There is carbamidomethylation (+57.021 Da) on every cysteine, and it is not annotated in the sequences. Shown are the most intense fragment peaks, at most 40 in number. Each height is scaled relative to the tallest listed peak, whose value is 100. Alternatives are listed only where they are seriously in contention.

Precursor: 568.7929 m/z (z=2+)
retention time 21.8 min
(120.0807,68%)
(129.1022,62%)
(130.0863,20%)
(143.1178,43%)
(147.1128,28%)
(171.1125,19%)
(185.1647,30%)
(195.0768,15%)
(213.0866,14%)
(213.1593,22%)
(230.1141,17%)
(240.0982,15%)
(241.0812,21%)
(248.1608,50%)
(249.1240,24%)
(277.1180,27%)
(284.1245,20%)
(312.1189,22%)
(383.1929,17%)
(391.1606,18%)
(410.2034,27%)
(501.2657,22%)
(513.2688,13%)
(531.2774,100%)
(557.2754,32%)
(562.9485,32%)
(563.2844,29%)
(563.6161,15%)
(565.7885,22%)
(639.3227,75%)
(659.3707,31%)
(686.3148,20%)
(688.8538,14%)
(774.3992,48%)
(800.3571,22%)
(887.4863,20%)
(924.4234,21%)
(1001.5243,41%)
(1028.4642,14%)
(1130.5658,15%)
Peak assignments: none
Leading candidate: unassigned
Observed mass: 1135.571 Da

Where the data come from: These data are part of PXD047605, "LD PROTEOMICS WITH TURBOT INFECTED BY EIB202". The analysed material came from Scophthalmus maximus. Conditions of this sample: material: liver lipid droplets; time: 48 hours post-injection; treatment: PBS injection (control). The protein sample was treated with trypsin for digestion. Spectra from Q Exactive HF, fragmentation method HCD.